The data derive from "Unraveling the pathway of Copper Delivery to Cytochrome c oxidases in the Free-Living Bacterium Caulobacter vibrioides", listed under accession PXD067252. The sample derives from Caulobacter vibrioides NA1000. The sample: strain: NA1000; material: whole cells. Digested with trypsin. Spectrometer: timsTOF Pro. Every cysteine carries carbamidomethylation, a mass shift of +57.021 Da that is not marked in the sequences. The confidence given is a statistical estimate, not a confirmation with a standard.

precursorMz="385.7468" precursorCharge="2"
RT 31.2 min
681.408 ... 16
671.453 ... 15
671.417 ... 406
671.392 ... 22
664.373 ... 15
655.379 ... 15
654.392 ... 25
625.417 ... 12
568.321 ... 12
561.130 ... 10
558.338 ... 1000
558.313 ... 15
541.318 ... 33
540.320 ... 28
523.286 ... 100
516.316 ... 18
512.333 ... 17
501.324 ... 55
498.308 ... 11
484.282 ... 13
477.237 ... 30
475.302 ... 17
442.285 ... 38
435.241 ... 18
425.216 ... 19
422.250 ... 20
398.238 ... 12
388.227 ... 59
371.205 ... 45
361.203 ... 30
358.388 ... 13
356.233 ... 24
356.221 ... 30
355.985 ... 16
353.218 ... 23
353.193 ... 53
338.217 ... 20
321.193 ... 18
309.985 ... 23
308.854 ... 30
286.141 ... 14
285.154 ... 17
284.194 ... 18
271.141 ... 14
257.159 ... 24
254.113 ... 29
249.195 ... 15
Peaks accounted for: 388.227 y(3) +NVR; 501.324 y(4) +L; 558.338 y(5) +G; 671.417 y(6) +L; 257.159 y(2)-NH3; 371.205 y(3)-NH3; 484.282 y(4)-NH3; 541.318 y(5)-NH3; 654.392 y(6)-NH3; 284.194 int LGL; 285.154 int GLN; 398.238 int LGLN
Rank 1: VLGLNVR
Est. probability: 0.99
PTMs: none | Formula: C34H63N11O9 | Theoretical neutral mass: 769.4810 Da | Matched intensity: 68% | Cleavages seen: 4 of 6